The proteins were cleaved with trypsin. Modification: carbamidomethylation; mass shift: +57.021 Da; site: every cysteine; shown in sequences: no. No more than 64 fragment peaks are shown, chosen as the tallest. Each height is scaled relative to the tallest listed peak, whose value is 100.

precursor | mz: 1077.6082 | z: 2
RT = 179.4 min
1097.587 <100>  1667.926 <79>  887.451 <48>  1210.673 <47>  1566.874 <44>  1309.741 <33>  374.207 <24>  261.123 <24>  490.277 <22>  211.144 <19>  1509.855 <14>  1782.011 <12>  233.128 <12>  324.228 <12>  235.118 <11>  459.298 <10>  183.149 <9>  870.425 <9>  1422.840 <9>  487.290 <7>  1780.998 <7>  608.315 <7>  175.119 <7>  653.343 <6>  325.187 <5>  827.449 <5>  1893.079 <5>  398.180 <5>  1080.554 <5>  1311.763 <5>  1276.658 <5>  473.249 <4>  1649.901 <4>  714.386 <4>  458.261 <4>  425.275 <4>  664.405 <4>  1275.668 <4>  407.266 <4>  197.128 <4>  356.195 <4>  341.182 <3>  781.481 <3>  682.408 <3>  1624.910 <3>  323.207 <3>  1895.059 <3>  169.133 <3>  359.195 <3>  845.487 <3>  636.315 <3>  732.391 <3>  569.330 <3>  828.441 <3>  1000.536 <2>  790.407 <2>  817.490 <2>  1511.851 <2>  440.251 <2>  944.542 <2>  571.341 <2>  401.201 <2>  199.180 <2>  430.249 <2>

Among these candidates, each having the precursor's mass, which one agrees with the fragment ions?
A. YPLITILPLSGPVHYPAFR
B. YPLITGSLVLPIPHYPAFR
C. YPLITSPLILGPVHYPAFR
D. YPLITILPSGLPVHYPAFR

B, which is YPLITGSLVLPIPHYPAFR. Matched fragment ions of the b and y series: 10 for A, 17 for B, 10 for C and 10 for D.

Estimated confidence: confident, 99%
Peak identities: y1+ at 175.119, y4+ at 490.277, y5+ at 653.343, y7+ at 887.451, y8+ at 1000.536, y9+ at 1097.587, y10+ at 1210.673, y11+ at 1309.741, y13+ at 1509.855, y14+ at 1566.874, y15+ at 1667.926, y16+ at 1780.998, b2+ at 261.123, b3+ at 374.207, b4+ at 487.290, b7+ at 732.391, b9+ at 944.542, y4-NH3+ at 473.249, y5-NH3+ at 636.315, y7-NH3+ at 870.425, y9-NH3+ at 1080.554, y15-H2O+ at 1649.901, b3-H2O+ at 356.195, b7-H2O+ at 714.386, a2+ at 233.128, a4+ at 459.298, int(PL-CO) at 183.149, int(PL) at 211.144, int(PH) at 235.118, int(PLI) at 324.228, int(ITGS) at 359.195, int(PHY) at 398.180, int(PLIT) at 425.275, int(PLITGS) at 569.330, int(PIPHY) at 608.315, y16+ isotope at 1782.011